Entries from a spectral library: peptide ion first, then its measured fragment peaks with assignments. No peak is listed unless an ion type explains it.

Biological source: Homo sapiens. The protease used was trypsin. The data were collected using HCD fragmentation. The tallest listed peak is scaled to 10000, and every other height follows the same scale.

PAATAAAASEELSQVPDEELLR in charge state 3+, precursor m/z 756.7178
169.097|372 [b2], 175.118|359 [y1], 216.097|821 [SQ internal]
240.134|372 [b3], 436.229|2317 [y7++], 483.258|880 [b6]
554.297|862 [b7], 625.329|1252 [b8], 659.373|683 [y5]
712.360|457 [b9], 774.398|402 [y6], 823.403|361 [b10-H2O]
841.406|671 [b10], 871.452|10000 [y7], 952.442|573 [b11-H2O]
970.459|2664 [b11], 1083.532|423 [b12], 1098.583|719 [y9]
1152.556|337 [b13-H2O], 1185.609|1135 [y10]
Probability: 99%